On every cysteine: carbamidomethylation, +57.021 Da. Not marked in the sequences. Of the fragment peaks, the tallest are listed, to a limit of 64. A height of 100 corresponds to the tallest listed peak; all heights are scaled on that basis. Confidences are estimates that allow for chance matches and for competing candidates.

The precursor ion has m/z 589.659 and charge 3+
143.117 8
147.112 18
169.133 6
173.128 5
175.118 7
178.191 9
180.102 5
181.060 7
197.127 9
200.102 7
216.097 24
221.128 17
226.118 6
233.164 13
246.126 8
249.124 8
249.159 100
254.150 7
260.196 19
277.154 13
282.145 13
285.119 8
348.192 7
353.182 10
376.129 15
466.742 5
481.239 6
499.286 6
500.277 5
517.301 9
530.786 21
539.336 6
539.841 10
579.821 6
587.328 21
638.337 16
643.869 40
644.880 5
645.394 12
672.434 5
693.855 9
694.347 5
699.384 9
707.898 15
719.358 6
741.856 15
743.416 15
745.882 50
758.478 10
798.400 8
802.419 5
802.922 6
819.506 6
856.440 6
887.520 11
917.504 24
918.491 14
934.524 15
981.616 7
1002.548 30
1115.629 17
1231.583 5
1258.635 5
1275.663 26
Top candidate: (pyro)-QAVAQILPFRDQNRK [90%]
PTMs: cyclisation to pyroglutamate on the N-terminus
Monoisotopic mass: 1765.9588 Da
Intensity explained: 22%
Cleavages seen: 6 of 14
From protein: GDH/6PGL endoplasmic bifunctional protein (H6PD, O95479)
Position in protein: 209-223
Species: Homo sapiens
Assigned peaks: 147.112 is y1, 530.786 is y8^2, 587.328 is y9^2, 643.869 is y10^2, 707.898 is y11^2, 743.416 is y12^2, 282.145 is b3, 353.182 is b4, 481.239 is b5, 699.384 is y11-NH3^2, 802.419 is b14-NH3^2, 254.150 is a3, 802.922 is b14-NH3^2+i
Another precursor seems to contribute: YISQCIDEIKQELK (3+, m/z 589.64): 260.196 is y2, 277.154 is b2, 517.301 is y4, 645.394 is y5, 758.478 is y6, 887.520 is y7, 1002.548 is y8, 1115.629 is y9, 1275.663 is y10

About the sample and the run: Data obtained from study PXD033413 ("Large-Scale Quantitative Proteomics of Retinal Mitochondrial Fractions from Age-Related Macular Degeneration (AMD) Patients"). The biological source of the sample is Homo sapiens. Conditions of this sample: material: retinal pigment epithelium, organelle-enriched fraction; clinical group: no AMD (Minnesota Grading System stage 1). Digest: trypsin. Data acquired on Orbitrap Fusion Lumos.